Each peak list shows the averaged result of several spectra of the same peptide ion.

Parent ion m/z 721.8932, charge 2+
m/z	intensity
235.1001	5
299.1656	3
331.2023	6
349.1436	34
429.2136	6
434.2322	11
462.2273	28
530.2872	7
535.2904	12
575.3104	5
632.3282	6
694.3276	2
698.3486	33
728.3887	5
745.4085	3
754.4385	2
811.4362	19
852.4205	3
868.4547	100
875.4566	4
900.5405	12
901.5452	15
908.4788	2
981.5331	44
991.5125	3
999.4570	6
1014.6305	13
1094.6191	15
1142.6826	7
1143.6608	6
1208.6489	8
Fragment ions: {"y3 +VGR": 331.2023, "y5 +FG": 535.2904, "y6 +Y": 698.3486, "y7 +L": 811.4362, "y8 +G": 868.4547, "y9 +L": 981.5331, "y10 +L": 1094.6191, "y11 +N": 1208.6489, "b2 +AY": 235.1001, "b3 +N": 349.1436, "b4 +L": 462.2273, "b5 +L": 575.3104, "b6 +G": 632.3282, "b7 +L": 745.4085, "b8 +Y": 908.4788, "b7-NH3": 728.3887, "a4": 434.2322}
Suggested sequence: AYNLLGLYFGVGR - 0.99
Modifications: none
Formula: C69H103N17O17
Matched intensity: 79%
Stretches of unproven order: A1-Y2, F9-G10, V11-R13

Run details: Sample: Zea mays. Fragmented using CID.